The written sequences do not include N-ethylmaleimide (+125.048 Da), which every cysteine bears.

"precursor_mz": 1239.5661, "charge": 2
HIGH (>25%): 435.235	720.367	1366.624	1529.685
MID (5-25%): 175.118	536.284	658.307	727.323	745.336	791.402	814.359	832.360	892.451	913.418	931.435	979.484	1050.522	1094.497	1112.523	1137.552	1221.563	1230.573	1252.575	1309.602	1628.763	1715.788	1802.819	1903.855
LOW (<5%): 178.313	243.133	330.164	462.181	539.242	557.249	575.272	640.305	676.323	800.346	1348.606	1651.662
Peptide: IESSSATSSVYGGDSASTAPSTPYR - very high
Mods: none
Elemental formula: C103H160N28O43
Bonds covered: 19 of 24
Order not shown by the fragments: I1-E2, S4-A6, P20-S21, P23-Y24
Fragment matches: 175.12 (y1); 435.24 (y3); 536.28 (y4); 720.37 (y6); 791.40 (y7); 892.45 (y8); 979.48 (y9); 1050.52 (y10); 1137.55 (y11); 1252.58 (y12); 1309.60 (y13); 1366.62 (y14); 1529.69 (y15); 1628.76 (y16); 1715.79 (y17); 1802.82 (y18); 1903.86 (y19); 243.13 (b2); 330.16 (b3); 575.27 (b6); 1348.61 (y14-18); 658.31 (b7-18); 745.34 (b8-18); 832.36 (b9-18); 931.44 (b10-18); 1094.50 (b11-18); 1230.57 (p-18^2)

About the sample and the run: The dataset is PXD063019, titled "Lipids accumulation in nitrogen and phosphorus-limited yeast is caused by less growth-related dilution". Species listed for the study: Yarrowia lipolytica and Rhodotorula toruloides. Conditions of this sample: strain: IFO0880; material: cells; method: label-free data-dependent acquisition, Orbitrap Fusion Lumos. Protease used: trypsin. The data were collected using HCD fragmentation.